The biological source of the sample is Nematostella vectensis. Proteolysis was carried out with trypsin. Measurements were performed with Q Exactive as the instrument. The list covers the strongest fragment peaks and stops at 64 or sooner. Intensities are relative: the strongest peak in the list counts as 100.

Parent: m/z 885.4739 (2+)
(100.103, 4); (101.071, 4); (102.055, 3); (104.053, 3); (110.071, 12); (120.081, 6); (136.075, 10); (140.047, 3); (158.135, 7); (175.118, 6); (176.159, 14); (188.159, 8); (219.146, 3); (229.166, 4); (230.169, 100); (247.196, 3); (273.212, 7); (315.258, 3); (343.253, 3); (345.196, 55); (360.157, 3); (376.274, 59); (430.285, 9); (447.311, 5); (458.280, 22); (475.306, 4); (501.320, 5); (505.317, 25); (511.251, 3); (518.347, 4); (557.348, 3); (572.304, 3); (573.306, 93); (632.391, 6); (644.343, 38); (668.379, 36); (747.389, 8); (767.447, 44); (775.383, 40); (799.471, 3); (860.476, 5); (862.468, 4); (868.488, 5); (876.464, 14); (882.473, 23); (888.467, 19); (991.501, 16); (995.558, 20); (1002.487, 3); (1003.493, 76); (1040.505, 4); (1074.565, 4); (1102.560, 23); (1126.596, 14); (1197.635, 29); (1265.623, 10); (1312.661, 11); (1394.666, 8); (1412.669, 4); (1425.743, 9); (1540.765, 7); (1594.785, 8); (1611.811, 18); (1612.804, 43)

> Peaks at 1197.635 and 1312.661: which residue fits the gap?
The spacing comes out at 115.026. That corresponds to aspartate (D), residue mass 115.027.

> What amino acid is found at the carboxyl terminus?
That is lysine (K).

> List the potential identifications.
(tmt)-DLDAMLDVYEK(tmt) (99%)

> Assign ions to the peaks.
102.055 imm E, 104.053 imm M, 136.075 imm Y, 230.169 whole tag, 345.196 b1, 360.157 int MLD, 376.274 y1, 430.285 a2, 458.280 b2, 505.317 y2, 573.306 b3, 644.343 b4, 668.379 y3, 747.389 a5, 767.447 y4, 775.383 b5, 860.476 a6, 876.464 precursor-H2O++, 882.473 y5, 888.467 b6, 995.558 y6, 1003.493 b7, 1074.565 a8, 1102.560 b8, 1126.596 y7, 1197.635 y8, 1265.623 b9, 1312.661 y9, 1394.666 b10, 1425.743 y10